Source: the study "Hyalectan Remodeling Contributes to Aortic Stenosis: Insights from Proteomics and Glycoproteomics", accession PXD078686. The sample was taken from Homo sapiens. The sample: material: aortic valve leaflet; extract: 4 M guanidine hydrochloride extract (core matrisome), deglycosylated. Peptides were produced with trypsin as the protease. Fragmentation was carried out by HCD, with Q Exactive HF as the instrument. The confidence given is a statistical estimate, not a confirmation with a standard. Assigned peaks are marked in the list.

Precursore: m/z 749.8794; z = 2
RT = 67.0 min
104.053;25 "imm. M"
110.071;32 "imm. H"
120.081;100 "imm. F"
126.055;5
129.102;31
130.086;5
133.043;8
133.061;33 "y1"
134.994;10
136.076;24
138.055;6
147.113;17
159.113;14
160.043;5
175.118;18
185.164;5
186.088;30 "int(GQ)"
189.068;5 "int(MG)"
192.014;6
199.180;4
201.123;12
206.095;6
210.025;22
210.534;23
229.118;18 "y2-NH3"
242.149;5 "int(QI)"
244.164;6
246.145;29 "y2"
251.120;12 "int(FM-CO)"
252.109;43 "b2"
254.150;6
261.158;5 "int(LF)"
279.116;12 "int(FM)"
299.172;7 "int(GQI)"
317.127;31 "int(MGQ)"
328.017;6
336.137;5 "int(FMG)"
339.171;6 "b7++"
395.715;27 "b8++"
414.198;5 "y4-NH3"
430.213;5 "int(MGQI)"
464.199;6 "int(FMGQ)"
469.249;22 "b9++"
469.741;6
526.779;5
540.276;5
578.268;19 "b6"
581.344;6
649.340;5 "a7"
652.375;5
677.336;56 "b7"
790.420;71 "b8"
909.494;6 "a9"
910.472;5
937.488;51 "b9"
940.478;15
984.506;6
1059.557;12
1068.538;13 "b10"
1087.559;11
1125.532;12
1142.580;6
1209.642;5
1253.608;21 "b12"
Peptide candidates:
* HNPTGAVLFMGQIN, 0.99
Theoretical neutral mass: 1497.7398 Da; Mass error: +2.9 ppm; Bonds covered: 8 of 13; Source protein: Glia-derived nexin (SERPINE2, P07093); Protein's organism: Homo sapiens; Neutral mass: 1497.744 Da; Cleavage: one end was not made by the enzyme; Residues the ladder does not order: H1-N2, P3-A6, G11-Q12